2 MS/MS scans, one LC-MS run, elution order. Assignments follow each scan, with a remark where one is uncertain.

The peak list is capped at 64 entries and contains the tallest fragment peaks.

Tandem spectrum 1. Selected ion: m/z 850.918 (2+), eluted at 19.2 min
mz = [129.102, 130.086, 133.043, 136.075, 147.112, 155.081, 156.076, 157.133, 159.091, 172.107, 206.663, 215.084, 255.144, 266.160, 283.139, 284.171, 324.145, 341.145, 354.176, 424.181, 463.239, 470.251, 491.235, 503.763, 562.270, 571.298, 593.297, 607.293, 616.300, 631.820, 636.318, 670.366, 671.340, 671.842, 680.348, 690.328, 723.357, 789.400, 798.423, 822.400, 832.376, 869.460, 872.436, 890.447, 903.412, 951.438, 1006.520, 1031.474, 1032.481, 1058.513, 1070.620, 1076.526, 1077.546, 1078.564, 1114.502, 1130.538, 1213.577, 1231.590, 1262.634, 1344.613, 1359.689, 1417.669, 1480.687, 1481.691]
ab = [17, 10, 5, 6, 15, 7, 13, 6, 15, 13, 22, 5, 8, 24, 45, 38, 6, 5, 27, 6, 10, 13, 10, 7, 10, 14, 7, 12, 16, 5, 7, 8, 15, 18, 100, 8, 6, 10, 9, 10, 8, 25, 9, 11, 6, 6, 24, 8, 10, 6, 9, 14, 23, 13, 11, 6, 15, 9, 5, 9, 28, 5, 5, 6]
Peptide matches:
* C(pyrocam)VVPGQAHAQVTWHK, 0.70
Annotated peaks:
147.112  y1 +K
284.171  y2 +H
470.251  y3 +W
571.298  y4 +T
670.366  y5 +V
798.423  y6 +Q
869.460  y7 +A
1006.520  y8 +H
503.763  y8++
1262.634  y11 +GQA
631.820  y11++
1359.689  y12 +P
680.348  y12++
832.376  b8
903.412  b9 +A
1031.474  b10 +Q
1130.538  b11 +V
1231.590  b12 +T
616.300  b12++
1417.669  b13 +W
129.102  y1-H2O
130.086  y1-NH3
266.160  y2-H2O
671.340  y12-H2O++
1213.577  b12-H2O
607.293  b12-H2O++
215.084  a2
155.081  internal PG
283.139  internal PGQ
324.145  internal WH
354.176  internal PGQA
491.235  internal PGQAH
562.270  internal PGQAHA
159.091  Imm-W
671.842  y12-H2O++ isotope
1032.481  b10 isotope

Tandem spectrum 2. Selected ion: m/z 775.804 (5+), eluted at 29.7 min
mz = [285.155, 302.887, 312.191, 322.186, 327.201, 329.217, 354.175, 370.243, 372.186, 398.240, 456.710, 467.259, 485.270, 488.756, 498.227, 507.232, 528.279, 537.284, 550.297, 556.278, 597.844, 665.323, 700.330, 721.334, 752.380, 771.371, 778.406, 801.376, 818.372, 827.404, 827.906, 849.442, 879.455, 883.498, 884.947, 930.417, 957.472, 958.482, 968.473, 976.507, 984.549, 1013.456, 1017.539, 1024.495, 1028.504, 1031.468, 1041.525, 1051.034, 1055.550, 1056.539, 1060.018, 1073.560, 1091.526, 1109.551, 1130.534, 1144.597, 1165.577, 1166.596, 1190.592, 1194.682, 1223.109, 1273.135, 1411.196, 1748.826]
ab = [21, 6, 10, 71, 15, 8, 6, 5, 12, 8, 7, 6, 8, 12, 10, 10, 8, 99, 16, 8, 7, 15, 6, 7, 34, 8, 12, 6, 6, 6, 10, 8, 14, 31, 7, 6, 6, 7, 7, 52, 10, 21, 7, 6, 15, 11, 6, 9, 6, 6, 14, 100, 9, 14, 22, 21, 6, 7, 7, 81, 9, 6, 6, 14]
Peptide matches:
* VSAVNIVGQGKPSFC(cam)TKPITC(cam)KDELAPPTLDLDFR via the M+1 peak, 0.85
Annotated peaks:
322.186  y2 +FR
550.297  y4 +LD
665.323  y5 +D
778.406  y6 +L
879.455  y7 +T
976.507  y8 +P
488.756  y8++
1073.560  y9 +P
537.284  y9++
1144.597  y10 +A
1051.034  y18++
1411.196  y24++
1055.550  y9-H2O
1056.539  y9-NH3
528.279  y9-H2O++
285.155  internal AVN
312.191  internal PIT
327.201  internal VNI
372.186  internal SAVN
398.240  internal AVNI
721.334  internal PSFC(cam)TK

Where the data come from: Organism: Mus musculus. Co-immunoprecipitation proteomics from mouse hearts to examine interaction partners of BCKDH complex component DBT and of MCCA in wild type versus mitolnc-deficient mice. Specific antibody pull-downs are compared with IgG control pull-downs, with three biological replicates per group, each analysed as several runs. Sample details: genotype: wild type; treatment: anti-MCCA antibody pull-down. enzyme=trypsin. Spectra from Q Exactive, fragmentation method HCD.